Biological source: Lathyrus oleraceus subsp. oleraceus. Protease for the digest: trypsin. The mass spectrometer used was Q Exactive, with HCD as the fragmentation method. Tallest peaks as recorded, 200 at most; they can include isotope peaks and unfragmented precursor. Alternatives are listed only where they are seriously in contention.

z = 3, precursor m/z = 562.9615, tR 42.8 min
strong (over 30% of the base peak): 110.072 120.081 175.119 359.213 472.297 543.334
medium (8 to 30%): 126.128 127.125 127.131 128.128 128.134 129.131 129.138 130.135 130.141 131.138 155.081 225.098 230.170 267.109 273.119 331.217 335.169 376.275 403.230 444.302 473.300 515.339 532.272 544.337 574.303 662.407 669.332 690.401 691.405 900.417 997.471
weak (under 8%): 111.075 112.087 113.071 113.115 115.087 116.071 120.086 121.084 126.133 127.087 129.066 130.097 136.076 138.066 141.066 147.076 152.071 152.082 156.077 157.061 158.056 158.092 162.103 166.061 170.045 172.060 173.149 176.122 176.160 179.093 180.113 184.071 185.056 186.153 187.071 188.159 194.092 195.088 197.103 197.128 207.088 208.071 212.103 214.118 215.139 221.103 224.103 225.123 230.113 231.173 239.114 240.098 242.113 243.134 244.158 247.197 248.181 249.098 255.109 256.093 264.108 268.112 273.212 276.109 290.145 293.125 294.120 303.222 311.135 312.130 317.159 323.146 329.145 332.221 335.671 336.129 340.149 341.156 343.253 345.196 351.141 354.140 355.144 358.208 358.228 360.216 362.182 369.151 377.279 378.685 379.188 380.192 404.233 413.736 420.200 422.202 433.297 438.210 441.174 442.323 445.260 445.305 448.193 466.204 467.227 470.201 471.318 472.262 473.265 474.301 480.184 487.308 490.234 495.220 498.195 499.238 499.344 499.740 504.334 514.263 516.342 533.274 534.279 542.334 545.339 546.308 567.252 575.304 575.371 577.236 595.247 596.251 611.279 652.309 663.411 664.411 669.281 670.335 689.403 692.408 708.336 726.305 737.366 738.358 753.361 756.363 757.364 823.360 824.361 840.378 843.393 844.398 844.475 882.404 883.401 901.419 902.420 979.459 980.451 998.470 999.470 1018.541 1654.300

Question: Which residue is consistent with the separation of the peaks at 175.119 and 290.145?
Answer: The gap amounts to 115.026; the matching residue is aspartate (D) at residue mass 115.027.

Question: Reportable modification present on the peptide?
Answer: Reportable modification: yes; a TMT 6/10/11-plex tag on the N-terminus.

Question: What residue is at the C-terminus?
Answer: The residue is arginine (R).

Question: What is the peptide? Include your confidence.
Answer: [TMT6plex]-ELAFPGSSHEIDR
Confidence: 99%
Runners-up: none

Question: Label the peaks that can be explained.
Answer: 175.119 -> y1 +R, 290.145 -> y2 +D, 403.230 -> y3 +I, 532.272 -> y4 +E, 669.332 -> y5 +H, 335.169 -> y5²⁺, 756.363 -> y6 +S, 378.685 -> y6²⁺, 843.393 -> y7 +S, 422.202 -> y7²⁺, 900.417 -> y8 +G, 997.471 -> y9 +P, 499.238 -> y9²⁺, 359.213 -> b1 +[TMT6plex]-E, 472.297 -> b2 +L, 543.334 -> b3 +A, 690.401 -> b4 +F, 844.475 -> b6 +PG, 1018.541 -> b8 +SS, 158.092 -> y1-NH3, 273.119 -> y2-NH3, 514.263 -> y4-H2O, 652.309 -> y5-NH3, 738.358 -> y6-H2O, 882.404 -> y8-H2O, 979.459 -> y9-H2O, 980.451 -> y9-NH3, 490.234 -> y9-H2O²⁺, 331.217 -> a1, 444.302 -> a2, 515.339 -> a3, 662.407 -> a4, 127.087 -> int. PG-CO, 155.081 -> int. PG, 197.103 -> int. SH-CO, 207.088 -> int. SH-H2O, 215.139 -> int. EI-CO, 224.103 -> int. PGS-H2O, 225.098 -> int. SH, 225.123 -> int. EI-H2O, 239.114 -> int. HE-CO, 242.113 -> int. PGS, 243.134 -> int. EI, 249.098 -> int. HE-H2O, 267.109 -> int. HE, 294.120 -> int. SSH-H2O, 312.130 -> int. SSH, 329.145 -> int. PGSS, 336.129 -> int. SHE-H2O, 354.140 -> int. SHE, 362.182 -> int. HEI-H2O, 369.151 -> int. GSSH, 380.192 -> int. HEI, 441.174 -> int. SSHE, 466.204 -> int. PGSSH, 467.227 -> int. SHEI, 495.220 -> int. HEID, 595.247 -> int. PGSSHE, 110.072 -> imm(H), 112.087 -> imm(R-NH3), 120.081 -> imm(F), 230.170 -> whole tag, 126.128 -> reporter, 126.133 -> reporter, 127.125 -> reporter, 127.131 -> reporter, 128.128 -> reporter, 128.134 -> reporter, 129.131 -> reporter, 129.138 -> reporter, 130.135 -> reporter, 130.141 -> reporter, 131.138 -> reporter, 111.075 -> imm(H)+i, 121.084 -> imm(F)+i, 176.122 -> y1+i, 231.173 -> whole tag+i, 268.112 -> int. HE+i, 332.221 -> a1+i, 335.671 -> y5²⁺+i, 355.144 -> int. SHE+i, 360.216 -> b1+i, 404.233 -> y3+i, 445.305 -> a2+i, 473.300 -> b2+i, 474.301 -> b2+2i, 499.740 -> y9²⁺+i, 516.342 -> a3+i, 533.274 -> y4+i, 534.279 -> y4+2i, 544.337 -> b3+i, 545.339 -> b3+2i, 596.251 -> int. PGSSHE+i, 663.411 -> a4+i, 664.411 -> a4+2i, 670.335 -> y5+i, 691.405 -> b4+i, 692.408 -> b4+2i, 757.364 -> y6+i, 844.398 -> y7+i, 901.419 -> y8+i, 902.420 -> y8+2i, 998.470 -> y9+i, 999.470 -> y9+2i

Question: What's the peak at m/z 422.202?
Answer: m/z: 422.202 | Ion: y7²⁺ | Description: the last 7 residues (SSHEIDR), charge 2+

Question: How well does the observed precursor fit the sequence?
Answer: The error is +3.0 ppm relative to the theoretical m/z of 562.9598.

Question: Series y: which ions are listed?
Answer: y1, y2, y3, y4, y5, y6, y7, y8 and y9.

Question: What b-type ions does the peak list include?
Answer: b1, b2, b3, b4, b6 and b8.